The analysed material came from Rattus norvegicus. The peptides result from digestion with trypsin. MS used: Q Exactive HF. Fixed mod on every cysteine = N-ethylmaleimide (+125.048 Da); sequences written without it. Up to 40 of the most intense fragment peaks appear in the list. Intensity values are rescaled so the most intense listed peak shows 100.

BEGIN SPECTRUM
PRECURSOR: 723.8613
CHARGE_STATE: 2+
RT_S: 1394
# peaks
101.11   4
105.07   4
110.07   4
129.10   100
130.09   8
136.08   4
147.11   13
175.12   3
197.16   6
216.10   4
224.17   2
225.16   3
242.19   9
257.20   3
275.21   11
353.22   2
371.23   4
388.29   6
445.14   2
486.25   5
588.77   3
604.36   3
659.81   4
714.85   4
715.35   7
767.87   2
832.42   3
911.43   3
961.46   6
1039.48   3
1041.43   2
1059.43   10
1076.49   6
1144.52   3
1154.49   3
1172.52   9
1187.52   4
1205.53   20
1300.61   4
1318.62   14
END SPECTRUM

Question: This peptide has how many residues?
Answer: Length: 11 residues.

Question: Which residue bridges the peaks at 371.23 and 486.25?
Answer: The observed gap, 115.02, agrees with the residue mass of aspartate (D), 115.03.

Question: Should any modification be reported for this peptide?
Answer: No modifications to list.

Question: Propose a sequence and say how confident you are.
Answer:
1. KLEDECSELKK [very strong]

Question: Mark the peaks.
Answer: 101.11 -> a1; 129.10 -> y1-H2O; 130.09 -> y1-NH3; 147.11 -> y1; 224.17 -> b2-H2O; 225.16 -> b2-NH3; 242.19 -> b2; 257.20 -> y2-H2O; 275.21 -> y2; 353.22 -> b3-H2O; 371.23 -> b3; 388.29 -> y3; 445.14 -> internal ECS; 486.25 -> b4; 604.36 -> y5; 659.81 -> y10²⁺; 714.85 -> p-H2O²⁺; 715.35 -> p-NH3²⁺; 832.42 -> y6; 961.46 -> y7; 1041.43 -> b8-H2O; 1059.43 -> b8; 1076.49 -> y8; 1144.52 -> a9; 1154.49 -> b9-H2O; 1172.52 -> b9; 1187.52 -> y9-H2O; 1205.53 -> y9; 1300.61 -> b10; 1318.62 -> y10

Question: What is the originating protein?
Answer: Myosin-3 (Myh3, P12847), residues 943 to 953 (not unique: other genes encoding it, 9).